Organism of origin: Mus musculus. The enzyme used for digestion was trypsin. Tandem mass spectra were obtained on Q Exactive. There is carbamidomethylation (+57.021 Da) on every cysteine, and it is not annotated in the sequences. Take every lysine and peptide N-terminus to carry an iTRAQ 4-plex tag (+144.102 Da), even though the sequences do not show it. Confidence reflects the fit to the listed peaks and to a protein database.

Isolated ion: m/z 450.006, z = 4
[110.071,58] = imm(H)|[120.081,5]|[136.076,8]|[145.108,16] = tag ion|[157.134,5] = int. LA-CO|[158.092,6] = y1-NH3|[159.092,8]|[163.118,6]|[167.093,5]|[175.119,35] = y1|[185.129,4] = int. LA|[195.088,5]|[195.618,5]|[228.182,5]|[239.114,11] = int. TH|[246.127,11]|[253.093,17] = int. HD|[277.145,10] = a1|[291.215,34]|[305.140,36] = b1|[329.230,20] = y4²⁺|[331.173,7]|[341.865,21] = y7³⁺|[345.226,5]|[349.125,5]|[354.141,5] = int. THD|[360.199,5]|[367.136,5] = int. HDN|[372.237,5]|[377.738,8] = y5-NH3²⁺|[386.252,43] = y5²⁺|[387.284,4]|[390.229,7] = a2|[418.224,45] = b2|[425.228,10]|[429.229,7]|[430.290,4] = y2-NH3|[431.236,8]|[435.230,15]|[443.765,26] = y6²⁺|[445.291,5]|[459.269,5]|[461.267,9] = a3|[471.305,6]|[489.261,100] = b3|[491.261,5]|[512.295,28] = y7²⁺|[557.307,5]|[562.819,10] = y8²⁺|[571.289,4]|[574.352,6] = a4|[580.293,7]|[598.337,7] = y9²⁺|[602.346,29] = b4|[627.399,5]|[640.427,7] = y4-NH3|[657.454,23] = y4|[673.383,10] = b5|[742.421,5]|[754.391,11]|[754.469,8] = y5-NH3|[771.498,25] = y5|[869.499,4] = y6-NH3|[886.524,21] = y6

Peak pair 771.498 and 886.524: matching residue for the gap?
With a residue mass of 115.027, aspartate (D) matches the gap of 115.026.

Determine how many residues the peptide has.
Its length is 13 residues.

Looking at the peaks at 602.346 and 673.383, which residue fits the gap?
The gap amounts to 71.037; the matching residue is alanine (A) at residue mass 71.037.

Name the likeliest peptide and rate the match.
CLALATHDNPLKR
Certainty: 0.99

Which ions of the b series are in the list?
b1, b2, b3, b4 and b5.

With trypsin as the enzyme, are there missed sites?
The chain stayed uncut after K12, which makes 1.

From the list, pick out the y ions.
y1, y4, y5, y6, y7, y8 and y9.

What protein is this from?
Sarcoplasmic/endoplasmic reticulum calcium ATPase 2 (Atp2a2, O55143), residues 560 to 572.